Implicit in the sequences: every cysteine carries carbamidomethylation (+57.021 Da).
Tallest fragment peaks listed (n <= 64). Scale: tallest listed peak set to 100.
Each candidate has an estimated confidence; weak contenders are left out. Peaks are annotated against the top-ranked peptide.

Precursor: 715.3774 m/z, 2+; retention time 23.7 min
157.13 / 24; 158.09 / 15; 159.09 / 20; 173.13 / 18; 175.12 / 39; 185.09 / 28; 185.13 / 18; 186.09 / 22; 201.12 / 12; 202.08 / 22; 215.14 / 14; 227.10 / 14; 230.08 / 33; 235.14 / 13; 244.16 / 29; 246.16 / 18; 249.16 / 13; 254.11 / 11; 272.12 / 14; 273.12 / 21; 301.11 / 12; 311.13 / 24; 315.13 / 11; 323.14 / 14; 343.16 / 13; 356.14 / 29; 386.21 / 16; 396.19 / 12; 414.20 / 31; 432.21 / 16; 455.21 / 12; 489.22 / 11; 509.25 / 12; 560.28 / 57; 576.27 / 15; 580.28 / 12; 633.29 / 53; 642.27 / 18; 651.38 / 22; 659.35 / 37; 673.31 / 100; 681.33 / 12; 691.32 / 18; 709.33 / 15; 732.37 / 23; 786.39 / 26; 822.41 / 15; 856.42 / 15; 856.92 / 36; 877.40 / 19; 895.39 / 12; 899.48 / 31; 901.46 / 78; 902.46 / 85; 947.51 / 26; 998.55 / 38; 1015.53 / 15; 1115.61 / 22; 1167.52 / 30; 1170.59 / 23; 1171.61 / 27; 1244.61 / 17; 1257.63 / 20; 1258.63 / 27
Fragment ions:
576.27  y5
673.31  y6
786.39  y7
899.48  y8
998.55  y9
432.21  b5
386.21  y3-H2O
315.13  b4-H2O
414.20  b5-H2O
Proposed peptide: TSGSVVLIPDGEQK, very likely
Modified residues: none
Theoretical neutral mass: 1428.7460 Da
Mass error: -4.0 ppm
Intensity explained: 18%
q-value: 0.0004
Precursor neutral mass: 1428.740 Da

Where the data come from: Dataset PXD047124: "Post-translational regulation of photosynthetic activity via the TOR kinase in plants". The sample was obtained from Nicotiana benthamiana. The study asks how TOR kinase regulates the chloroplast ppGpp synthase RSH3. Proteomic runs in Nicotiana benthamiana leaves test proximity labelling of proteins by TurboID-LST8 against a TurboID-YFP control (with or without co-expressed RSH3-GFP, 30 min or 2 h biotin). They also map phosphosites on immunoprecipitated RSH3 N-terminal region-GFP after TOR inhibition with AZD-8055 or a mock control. Sample conditions: material: leaf; treatment: biotin labelling; time: 30 min; extract: streptavidin enrichment of biotinylated proteins. The protein sample was treated with trypsin for digestion. The fragmentation method was HCD, and the measurements were made on Q Exactive.